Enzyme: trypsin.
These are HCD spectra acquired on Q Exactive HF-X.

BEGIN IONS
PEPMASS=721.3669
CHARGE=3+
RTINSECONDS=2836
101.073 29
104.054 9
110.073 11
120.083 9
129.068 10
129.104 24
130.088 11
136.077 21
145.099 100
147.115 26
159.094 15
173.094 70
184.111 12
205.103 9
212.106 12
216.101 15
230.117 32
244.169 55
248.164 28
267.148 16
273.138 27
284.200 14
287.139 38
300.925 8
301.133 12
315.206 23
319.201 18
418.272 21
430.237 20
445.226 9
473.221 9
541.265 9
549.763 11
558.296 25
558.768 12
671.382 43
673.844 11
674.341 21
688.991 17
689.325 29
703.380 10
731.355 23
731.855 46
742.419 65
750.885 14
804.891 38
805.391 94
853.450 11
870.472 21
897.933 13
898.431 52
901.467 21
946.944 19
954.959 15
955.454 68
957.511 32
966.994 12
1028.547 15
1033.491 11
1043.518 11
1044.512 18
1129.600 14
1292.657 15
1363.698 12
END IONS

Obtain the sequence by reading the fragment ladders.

A precursor at m/z 721.3669 with charge 3+ means a neutral mass of 2161.079 Da.

y-ion ladder, read starting at the C-terminus, from H2O plus a proton (19.018):
y1 147.115: +128.097 = K
y2 244.169: +97.054 = P
y3 315.206: +71.037 = A
y4 430.237: +115.031 = D
y5 558.296: +128.059 = Q
y6 671.382: +113.086 = L/I
y7 742.419: +71.037 = A
y8 870.472: +128.053 = Q
y9 957.511: +87.039 = S
y10 1028.547: +71.036 = A
y11 1129.600: +101.053 = T
y12 1292.657: +163.057 = Y
y13 1363.698: +71.041 = A
Between the last y ion and the whole peptide (MH+): 798.39 = a gap that this step does not resolve

b series read N-terminus first; origin at a proton (1.007):
b(n) 129.068: +128.061 = a gap that fits Q, or A + G (order open)
b(n) 230.117: +101.049 = T
b(n) 1033.491: +803.374 = a gap that this step does not resolve

From b 230.117, y 1363.698 and the neutral mass: 569.28 = a gap that this step does not resolve

Combined: [gap 128.061]T[gap 569.28]AYTASQALQDAPK. These steps give only the mass of each gap. Leu and Ile weigh the same, so both are written L.

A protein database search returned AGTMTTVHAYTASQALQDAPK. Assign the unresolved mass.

AG weighs 128.059, for the gap of 128.061.
MTTVH weighs 569.263, for the gap of 569.28.
Calculated mass 2161.047 Da; observed 2161.079 Da.

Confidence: 99%
Ion assignments:
101.073 a2
104.054 immonium M
110.073 immonium H
129.068 b2
129.104 y1-H2O
130.088 y1-NH3
136.077 immonium Y
147.115 y1
212.106 b3-H2O
230.117 b3
244.169 y2
287.139 internal ASQ
315.206 y3
430.237 y4
473.221 internal HAYT
541.265 y5-NH3
558.296 y5
558.768 b11-H2O^2+
671.382 y6
673.844 y13-NH3^2+
742.419 y7
750.885 y14^2+
853.450 y8-NH3
870.472 y8
901.467 y17^2+
957.511 y9
966.994 y18^2+
1028.547 y10
1033.491 b10
1129.600 y11
1292.657 y12
1363.698 y13